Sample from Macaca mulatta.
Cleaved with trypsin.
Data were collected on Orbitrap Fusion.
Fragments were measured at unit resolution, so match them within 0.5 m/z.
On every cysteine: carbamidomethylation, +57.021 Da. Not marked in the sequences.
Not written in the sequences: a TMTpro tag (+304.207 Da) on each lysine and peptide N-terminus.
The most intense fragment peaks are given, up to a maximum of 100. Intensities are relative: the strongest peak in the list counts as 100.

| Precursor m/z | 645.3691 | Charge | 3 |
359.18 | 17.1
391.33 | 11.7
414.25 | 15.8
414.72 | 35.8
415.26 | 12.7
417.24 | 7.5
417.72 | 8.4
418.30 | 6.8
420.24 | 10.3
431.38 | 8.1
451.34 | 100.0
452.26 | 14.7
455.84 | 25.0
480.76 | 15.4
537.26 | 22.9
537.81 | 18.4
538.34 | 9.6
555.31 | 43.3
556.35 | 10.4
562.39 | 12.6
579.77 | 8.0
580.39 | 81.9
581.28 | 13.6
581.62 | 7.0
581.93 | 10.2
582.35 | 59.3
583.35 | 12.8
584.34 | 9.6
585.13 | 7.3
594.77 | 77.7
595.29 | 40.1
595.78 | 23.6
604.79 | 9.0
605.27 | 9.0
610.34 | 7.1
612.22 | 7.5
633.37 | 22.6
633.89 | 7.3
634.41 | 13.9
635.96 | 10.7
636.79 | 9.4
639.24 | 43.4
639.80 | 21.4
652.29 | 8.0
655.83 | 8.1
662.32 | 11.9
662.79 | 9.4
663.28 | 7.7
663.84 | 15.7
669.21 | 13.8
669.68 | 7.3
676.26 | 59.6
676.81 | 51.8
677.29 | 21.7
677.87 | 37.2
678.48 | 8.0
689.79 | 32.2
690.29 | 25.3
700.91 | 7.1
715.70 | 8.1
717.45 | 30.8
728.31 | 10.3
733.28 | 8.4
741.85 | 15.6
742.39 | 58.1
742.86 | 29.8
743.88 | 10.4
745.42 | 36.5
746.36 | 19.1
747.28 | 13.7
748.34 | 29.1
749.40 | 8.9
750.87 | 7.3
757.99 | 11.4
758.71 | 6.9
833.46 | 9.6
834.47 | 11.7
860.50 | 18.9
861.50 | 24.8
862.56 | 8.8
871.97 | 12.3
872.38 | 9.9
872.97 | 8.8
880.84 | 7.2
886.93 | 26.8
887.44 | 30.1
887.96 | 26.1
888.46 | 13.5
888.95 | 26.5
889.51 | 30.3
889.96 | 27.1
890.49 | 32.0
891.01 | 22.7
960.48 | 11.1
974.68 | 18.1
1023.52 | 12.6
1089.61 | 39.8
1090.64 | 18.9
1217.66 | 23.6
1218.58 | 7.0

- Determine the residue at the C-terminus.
  Lysine [K].

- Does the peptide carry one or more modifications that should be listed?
  No reportable modification.

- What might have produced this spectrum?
  DTINLLDQHEK
Confidence: 0.99

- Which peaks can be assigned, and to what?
  * 451.34 = y1
* 580.39 = y2
* 742.39 = b10^2
* 1089.61 = b7
* 717.45 = y3
* 748.34 = b4
* 861.50 = b5
* 1217.66 = b8
* 1090.64 = b7+i
* 974.68 = b6
* 480.76 = y5^2
* 452.26 = y1+i
* 581.28 = y2+i
* 562.39 = y2-18
* 757.99 = y10^2
* 960.48 = y5
* 420.24 = b1
* 749.40 = b4+i
* 862.56 = b5+i
* 431.38 = b5^2
* 1218.58 = b8+i

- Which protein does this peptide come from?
  Golgi membrane protein 1 (EGK_07439, G7NEJ2), residues 400 to 410; number of other genes with the same peptide: 1.

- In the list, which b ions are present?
  b1, b4, b5, b6, b7, b8 and b10.

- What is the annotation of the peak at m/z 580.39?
  The peak at m/z 580.39 is assigned to y2, which represents the last 2 residues (EK), charge 1+.

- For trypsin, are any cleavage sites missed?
  No site was missed.